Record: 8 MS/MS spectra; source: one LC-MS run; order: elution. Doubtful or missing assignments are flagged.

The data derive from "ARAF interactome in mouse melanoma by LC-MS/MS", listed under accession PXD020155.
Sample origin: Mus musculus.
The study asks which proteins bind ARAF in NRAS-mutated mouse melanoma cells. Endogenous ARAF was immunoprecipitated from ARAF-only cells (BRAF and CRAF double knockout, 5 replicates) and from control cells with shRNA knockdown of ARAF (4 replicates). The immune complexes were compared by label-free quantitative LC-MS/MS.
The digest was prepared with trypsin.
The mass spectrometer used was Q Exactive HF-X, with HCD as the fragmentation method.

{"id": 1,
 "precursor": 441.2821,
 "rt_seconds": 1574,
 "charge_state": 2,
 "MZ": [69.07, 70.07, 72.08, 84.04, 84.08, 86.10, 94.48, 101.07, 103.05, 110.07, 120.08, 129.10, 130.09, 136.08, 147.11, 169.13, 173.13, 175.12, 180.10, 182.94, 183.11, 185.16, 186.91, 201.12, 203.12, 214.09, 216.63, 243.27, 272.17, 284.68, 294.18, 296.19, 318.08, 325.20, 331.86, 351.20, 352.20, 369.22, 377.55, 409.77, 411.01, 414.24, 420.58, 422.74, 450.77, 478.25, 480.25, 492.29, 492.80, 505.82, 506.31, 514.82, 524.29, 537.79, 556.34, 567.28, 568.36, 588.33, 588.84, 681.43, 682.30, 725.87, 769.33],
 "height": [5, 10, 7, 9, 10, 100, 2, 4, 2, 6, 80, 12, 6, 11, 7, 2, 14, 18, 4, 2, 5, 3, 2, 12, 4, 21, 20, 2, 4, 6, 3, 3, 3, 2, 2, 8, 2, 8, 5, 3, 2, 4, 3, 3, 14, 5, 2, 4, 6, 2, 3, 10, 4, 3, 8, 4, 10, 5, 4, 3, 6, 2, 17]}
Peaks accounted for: nothing assigned
Peptide candidates: unidentified

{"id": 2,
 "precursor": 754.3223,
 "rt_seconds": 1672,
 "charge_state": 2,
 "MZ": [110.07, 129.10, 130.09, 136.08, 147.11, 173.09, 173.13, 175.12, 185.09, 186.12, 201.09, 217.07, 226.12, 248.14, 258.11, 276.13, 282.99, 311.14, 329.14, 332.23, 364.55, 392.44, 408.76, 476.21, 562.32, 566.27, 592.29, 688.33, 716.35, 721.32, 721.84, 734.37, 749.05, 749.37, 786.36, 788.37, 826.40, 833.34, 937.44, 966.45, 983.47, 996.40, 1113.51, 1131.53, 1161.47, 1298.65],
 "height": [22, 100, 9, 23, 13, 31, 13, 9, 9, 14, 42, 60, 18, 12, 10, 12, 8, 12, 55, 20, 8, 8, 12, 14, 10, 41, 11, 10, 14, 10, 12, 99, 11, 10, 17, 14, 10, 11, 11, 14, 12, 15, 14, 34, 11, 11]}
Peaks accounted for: nothing assigned
Peptide candidates: unidentified

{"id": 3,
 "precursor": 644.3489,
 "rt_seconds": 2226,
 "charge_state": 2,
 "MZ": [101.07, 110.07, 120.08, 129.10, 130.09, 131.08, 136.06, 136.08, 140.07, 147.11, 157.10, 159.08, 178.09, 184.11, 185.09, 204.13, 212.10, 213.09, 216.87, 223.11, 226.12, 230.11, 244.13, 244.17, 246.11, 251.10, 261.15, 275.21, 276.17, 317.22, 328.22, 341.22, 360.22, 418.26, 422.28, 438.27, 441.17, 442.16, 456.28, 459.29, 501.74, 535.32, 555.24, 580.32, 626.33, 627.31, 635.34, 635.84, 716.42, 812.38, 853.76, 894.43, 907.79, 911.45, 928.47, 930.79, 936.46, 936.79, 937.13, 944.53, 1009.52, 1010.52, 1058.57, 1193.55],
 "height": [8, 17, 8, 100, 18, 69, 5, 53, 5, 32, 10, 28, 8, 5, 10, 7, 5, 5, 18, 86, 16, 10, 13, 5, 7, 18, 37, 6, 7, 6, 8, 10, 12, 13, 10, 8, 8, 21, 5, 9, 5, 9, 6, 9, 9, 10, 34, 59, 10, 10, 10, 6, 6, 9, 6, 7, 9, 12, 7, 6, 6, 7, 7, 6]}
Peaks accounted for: y1-H2O+ (129.10) | parent-NH3++ (635.84) | parent-H2O++ (635.34) | y1+ (147.11) | y1-NH3+ (130.09) | y6+ (716.42) | b2+ (230.11) | b7-NH3+ (812.38) | y10++ (580.32) | y4+ (459.29) | a1+ (101.07) | y9+ (1058.57) | b5-NH3+ (555.24) | y8+ (944.53) | b2-NH3+ (213.09) | b2-H2O+ (212.10)
Peptide candidates:
- QTNLDEKQLAK (confidence 85%)
- QTNDLEKQLAK (confidence 5%)

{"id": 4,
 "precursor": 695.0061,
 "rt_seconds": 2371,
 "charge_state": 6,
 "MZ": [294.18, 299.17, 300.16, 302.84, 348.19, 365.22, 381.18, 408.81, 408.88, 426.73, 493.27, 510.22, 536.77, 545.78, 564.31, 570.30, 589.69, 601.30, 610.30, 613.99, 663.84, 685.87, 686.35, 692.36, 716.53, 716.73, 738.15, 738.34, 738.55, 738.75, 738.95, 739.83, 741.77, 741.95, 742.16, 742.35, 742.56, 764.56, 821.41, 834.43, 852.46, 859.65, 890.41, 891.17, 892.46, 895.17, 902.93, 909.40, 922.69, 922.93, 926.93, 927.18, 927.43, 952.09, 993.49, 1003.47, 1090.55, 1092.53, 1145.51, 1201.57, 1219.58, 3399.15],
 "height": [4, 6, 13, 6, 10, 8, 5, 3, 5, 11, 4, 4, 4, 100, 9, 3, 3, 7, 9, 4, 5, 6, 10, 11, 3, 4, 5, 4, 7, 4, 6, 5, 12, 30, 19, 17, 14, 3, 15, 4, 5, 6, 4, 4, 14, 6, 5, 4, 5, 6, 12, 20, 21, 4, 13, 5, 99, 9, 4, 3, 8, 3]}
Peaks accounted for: nothing assigned
Peptide candidates: unknown

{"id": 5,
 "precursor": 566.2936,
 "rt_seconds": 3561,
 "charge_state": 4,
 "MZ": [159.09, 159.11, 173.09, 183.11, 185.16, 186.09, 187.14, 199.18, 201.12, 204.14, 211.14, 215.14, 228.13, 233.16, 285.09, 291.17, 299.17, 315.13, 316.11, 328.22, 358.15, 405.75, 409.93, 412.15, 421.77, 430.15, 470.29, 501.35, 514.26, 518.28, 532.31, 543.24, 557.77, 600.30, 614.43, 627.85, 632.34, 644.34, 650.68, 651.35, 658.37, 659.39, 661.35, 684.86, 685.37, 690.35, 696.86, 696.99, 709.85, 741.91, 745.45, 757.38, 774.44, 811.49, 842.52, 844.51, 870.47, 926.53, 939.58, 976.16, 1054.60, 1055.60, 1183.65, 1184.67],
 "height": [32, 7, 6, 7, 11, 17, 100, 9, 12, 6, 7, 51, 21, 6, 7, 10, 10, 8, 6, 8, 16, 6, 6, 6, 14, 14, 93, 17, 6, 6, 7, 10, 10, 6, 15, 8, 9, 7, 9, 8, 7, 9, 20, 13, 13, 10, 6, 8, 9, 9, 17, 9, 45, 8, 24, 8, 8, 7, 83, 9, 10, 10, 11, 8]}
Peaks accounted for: nothing assigned
Peptide candidates: not identified

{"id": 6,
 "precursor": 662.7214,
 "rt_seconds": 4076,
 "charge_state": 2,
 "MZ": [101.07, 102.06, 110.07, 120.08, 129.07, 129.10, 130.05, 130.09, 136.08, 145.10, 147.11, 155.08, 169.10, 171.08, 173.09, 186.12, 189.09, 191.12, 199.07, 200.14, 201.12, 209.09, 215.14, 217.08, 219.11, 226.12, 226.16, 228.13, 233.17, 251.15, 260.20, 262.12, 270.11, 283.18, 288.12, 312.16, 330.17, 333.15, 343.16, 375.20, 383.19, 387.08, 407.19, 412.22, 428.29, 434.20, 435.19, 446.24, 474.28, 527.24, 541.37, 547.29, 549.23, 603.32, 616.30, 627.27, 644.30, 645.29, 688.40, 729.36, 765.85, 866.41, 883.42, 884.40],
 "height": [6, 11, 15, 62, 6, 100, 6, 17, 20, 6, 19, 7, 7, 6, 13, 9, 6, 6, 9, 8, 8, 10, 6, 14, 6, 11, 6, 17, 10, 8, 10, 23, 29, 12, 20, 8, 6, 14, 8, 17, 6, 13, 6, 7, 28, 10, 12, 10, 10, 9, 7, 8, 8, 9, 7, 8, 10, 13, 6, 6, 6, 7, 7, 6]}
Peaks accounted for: nothing assigned
Peptide candidates: unassigned

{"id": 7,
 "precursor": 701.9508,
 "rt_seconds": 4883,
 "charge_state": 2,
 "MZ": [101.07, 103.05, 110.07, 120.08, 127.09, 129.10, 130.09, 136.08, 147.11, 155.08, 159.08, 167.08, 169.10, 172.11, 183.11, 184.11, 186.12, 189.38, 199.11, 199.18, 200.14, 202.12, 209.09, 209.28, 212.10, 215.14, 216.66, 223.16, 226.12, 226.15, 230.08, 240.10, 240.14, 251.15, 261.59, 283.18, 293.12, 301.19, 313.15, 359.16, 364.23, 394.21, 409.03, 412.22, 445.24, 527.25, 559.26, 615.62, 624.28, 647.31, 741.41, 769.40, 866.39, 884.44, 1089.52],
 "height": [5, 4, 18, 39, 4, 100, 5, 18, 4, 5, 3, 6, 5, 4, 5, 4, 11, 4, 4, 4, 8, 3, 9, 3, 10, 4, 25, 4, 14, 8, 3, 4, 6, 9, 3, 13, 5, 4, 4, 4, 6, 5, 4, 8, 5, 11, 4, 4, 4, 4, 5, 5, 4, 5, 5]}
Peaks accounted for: nothing assigned
Peptide candidates: unidentified

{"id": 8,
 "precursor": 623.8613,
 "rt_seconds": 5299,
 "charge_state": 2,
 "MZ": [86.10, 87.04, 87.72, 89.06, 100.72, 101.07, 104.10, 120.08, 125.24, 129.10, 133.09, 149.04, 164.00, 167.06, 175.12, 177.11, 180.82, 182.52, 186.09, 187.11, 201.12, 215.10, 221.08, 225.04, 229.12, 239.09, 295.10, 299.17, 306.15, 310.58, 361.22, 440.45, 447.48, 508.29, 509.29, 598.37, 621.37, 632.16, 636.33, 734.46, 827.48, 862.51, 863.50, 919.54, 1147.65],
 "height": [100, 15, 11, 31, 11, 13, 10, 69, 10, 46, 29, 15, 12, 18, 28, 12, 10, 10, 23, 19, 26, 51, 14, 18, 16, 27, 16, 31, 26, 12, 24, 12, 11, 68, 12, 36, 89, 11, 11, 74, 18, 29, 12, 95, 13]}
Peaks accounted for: nothing assigned
Peptide candidates: none found